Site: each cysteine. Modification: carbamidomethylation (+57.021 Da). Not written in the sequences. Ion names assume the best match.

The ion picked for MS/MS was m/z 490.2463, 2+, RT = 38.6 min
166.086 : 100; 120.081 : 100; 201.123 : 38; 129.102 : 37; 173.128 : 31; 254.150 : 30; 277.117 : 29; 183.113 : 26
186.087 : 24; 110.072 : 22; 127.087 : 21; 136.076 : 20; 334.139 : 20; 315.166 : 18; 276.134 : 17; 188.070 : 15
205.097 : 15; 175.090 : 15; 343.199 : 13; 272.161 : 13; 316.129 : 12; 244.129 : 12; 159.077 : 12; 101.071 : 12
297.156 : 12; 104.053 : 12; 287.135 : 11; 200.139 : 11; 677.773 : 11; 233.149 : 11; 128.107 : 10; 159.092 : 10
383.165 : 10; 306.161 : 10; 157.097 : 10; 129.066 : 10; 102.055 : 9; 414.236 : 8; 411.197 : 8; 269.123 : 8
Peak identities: y1+ (166.09); b2+ (201.12); b3+ (272.16); b4+ (343.20); b5+ (414.24); y2-H2O+ (276.13); y2-NH3+ (277.12); y3-NH3+ (334.14); b2-H2O+ (183.11); b3-H2O+ (254.15); a2+ (173.13); int(AG) (129.07); int(GT) (159.08); int(GQ) (186.09); int(TAA) (244.13); int(TGQ-H2O) (269.12); int(TGQ) (287.14); int(TAAA) (315.17); imm Q (101.07); imm F (120.08)
Proposed peptides:
1) VTAAAGGTGQF 99%
PTMs: none
Precursor error: +1.0 ppm
Intensity explained: 65%
Bonds covered: 5 of 10
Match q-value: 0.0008
Species: Homo sapiens
Observed mass: 978.478 Da

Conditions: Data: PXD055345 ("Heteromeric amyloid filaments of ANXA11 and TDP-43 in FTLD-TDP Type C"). Source organism: Homo sapiens. Sarkosyl-insoluble filaments, HFIP disassembly, urea, reduction/alkylation, chymotrypsin digestion, STAGE-tip fractionation (5-60% MeCN), nanoLC C18, Q Exactive Plus, DDA top15. Conditions of this sample: material: prefrontal cortex, sarkosyl-insoluble filament extract; clinical group: FTLD-TDP type C; extract: sarkosyl-insoluble, chymotrypsin digest; fraction: 1. Protein digestion was performed with chymotrypsin. Which instrument and fragmentation? Q Exactive Plus and HCD.